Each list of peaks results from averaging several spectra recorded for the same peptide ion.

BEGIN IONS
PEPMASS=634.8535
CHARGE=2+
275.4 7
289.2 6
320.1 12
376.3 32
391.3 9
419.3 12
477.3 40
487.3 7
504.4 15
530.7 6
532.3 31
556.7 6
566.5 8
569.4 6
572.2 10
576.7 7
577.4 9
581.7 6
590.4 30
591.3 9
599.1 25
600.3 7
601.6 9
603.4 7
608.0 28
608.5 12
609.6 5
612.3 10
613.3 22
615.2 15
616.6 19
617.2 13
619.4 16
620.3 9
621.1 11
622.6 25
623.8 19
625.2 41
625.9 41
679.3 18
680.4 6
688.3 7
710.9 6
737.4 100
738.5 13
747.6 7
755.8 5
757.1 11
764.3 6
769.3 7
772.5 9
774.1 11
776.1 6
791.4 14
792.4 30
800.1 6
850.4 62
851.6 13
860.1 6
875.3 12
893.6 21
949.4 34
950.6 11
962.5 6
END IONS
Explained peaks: 289.2 y2, 320.1 b3, 376.3 y3, 391.3 a4, 419.3 b4, 477.3 y4, 532.3 b5, 590.4 y5, 591.3 y5 isotope, 625.9 precursor-H2O++, 679.3 b6, 680.4 b6 isotope, 737.4 y6, 738.5 y6 isotope, 792.4 b7, 850.4 y7, 851.6 y7 isotope, 893.6 b8, 949.4 y8, 950.6 y8 isotope, 962.5 b9-H2O
Proposed peptide: YGVVIFITSNR (high, 99%)
Molecular formula: C59H93N15O16 | Intensity explained: 52% | Bonds covered: 7 of 10

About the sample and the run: Origin (species): Schizosaccharomyces pombe. Ions fragmented via CID. Expect fragment mass errors of up to 0.5 m/z.